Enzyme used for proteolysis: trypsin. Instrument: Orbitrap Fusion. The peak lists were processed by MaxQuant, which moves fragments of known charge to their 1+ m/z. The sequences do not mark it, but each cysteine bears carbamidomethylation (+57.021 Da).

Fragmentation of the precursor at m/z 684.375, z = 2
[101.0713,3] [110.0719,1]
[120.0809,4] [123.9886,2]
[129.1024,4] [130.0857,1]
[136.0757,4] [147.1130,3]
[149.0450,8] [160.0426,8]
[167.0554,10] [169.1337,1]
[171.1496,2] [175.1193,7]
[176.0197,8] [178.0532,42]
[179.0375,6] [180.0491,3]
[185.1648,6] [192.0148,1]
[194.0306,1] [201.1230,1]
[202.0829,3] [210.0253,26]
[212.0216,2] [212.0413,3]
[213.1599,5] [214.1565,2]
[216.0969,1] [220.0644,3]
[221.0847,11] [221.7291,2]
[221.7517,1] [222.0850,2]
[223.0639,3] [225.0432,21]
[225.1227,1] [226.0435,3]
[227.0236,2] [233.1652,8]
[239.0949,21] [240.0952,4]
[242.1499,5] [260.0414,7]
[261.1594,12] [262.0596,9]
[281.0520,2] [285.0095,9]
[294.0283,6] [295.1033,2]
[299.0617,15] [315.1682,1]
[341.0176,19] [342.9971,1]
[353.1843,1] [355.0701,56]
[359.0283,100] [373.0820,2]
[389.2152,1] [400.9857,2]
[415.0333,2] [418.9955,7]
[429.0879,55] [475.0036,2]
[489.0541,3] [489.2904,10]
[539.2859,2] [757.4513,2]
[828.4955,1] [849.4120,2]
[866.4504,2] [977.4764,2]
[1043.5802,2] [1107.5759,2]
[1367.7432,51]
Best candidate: IFIQYVDTGRR
Reliability: probable
Chemical formula: C62H98N18O17 | Calculated mass: 1366.7357 Da | Matched intensity: 16% | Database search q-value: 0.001 | Stretches of unproven order: I1-F2, I3-Q4, Y5-D7, T8-R10
Explained peaks:
* 101.07 = immonium Q
* 120.08 = immonium F
* 136.08 = immonium Y
* 175.12 = y(1)
* 233.17 = a(2)
* 261.16 = b(2)
* 489.29 = y(4)
* 866.45 = y(7)
* 977.48 = y(8)-NH3
* 1367.74 = parent